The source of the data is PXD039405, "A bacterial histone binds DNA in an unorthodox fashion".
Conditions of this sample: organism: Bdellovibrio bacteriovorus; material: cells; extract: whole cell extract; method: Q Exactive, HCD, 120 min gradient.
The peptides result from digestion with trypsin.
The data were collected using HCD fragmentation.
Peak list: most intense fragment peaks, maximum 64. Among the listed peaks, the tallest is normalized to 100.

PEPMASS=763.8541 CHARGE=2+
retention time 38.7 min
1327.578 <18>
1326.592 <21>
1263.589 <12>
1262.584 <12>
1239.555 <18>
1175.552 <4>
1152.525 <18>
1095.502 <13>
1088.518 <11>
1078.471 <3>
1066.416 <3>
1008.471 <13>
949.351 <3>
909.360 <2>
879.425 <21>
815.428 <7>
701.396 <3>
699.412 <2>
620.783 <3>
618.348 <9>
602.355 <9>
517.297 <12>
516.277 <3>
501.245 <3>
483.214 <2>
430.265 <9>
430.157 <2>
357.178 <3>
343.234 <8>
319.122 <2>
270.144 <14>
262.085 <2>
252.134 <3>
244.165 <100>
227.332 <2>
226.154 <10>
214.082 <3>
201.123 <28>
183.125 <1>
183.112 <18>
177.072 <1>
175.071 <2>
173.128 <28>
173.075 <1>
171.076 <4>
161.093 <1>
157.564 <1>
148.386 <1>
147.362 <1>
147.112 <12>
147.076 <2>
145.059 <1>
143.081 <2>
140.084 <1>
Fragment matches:
ion	m/z
y1 +K	147.112
y2 +P	244.165
y3 +V	343.234
y4 +S	430.265
y5 +S	517.297
y6 +T	618.348
y8 +NM[Oxidation]	879.425
y9 +E	1008.471
y10 +S	1095.502
y11 +G	1152.525
y12 +S	1239.555
y13 +S	1326.592
b2 +VT	201.123
b9	909.360
y2-18	226.154
y8-64	815.428
y10-17	1078.471
y11-64	1088.518
y12-64	1175.552
y13-64	1262.584
b2-18	183.112
b3-18	270.144
b4-18	357.178
a2	173.128
int. SG	145.059
int. SS-28	147.076
int. SS	175.071
int. NM[Oxidation]	262.085
int. SSGS	319.122
y13-64+i	1263.589
Top hit: VTSSGSENM[Oxidation]TSSVPK
Assignment confidence: confident
Runners-up: none in contention
Modifications: oxidation on M9
Molecular formula: C60H103N17O27S
Monoisotopic mass: 1525.6930 Da
Precursor mass error: +0.4 ppm
Explained intensity: 85%
Cleavages seen: 12 of 14
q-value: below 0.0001
Protein: Xaa-Pro aminopeptidase (B9G79_17310, A0A1Z3NCK7)
Observed mass: 1525.694 Da
Order taken from the database: V1-T2, N8-M9